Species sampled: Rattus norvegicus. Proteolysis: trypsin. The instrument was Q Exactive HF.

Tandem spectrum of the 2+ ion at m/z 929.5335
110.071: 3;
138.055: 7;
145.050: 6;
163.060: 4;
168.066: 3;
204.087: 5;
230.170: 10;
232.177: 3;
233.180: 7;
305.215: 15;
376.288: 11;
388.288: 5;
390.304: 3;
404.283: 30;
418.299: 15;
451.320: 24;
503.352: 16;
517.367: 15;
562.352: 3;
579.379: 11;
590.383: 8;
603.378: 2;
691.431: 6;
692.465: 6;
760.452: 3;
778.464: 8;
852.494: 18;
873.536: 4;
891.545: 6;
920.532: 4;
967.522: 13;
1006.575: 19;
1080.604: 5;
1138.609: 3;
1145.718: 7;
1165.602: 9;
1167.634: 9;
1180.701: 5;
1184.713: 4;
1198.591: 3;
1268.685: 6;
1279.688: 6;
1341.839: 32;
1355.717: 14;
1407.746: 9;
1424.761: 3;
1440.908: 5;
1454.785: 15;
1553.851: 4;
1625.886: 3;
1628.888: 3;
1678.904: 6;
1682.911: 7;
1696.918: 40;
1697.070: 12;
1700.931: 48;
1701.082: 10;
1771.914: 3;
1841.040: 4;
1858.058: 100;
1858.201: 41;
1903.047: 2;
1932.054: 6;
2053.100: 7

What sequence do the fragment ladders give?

For the precursor at m/z 929.5335 in charge state 2+, the neutral mass is 1857.052 Da.

y-ion ladder, read starting at the C-terminus, from H2O plus a proton (19.018):
y1 451.320: +432.302 = K(+304.21)
y2 579.379: +128.059 = Q
y3 692.465: +113.086 = L/I
y4 852.494: +160.029 = C(+57.02)
y5 967.522: +115.028 = D
y6 1080.604: +113.082 = L/I
y7 1167.634: +87.030 = S
y8 1268.685: +101.051 = T
y9 1355.717: +87.032 = S
y10 1454.785: +99.068 = V
Delta mass, final y ion to intact peptide (MH+): 403.27 = V with the terminal +304.21

b series | from N-terminus | start H+ (1.007):
b1 404.283: +403.276 = V with the terminal +304.21
b2 503.352: +99.069 = V
b3 590.383: +87.031 = S
b4 691.431: +101.048 = T
b5 778.464: +87.033 = S
b6 891.545: +113.081 = L/I
b7 1006.575: +115.030 = D
b9 1279.688: +273.113 = a gap that could be C(+57.02) + L/I, or S + W
b10 1407.746: +128.058 = Q
MH+ less water exceeds the last b ion by 432.30, corresponding to K(+304.21)

(tmtpro)-VVSTSLDC(cam)LQK(tmtpro), calculated mass 1857.053 Da, is the peptide that was matched. Caveat: nothing in these steps tells L from I.

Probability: 99%
Fragment matches: 305.215 = cleaved tag, 376.288 = a1+, 404.283 = b1+, 451.320 = y1+, 503.352 = b2+, 562.352 = y2-NH3+, 579.379 = y2+, 590.383 = b3+, 691.431 = b4+, 692.465 = y3+, 760.452 = b5-H2O+, 778.464 = b5+, 852.494 = y4+, 873.536 = b6-H2O+, 891.545 = b6+, 920.532 = precursor-H2O++, 967.522 = y5+, 1006.575 = b7+, 1080.604 = y6+, 1167.634 = y7+, 1268.685 = y8+, 1279.688 = b9+, 1355.717 = y9+, 1407.746 = b10+, 1454.785 = y10+, 1858.058 = precursor+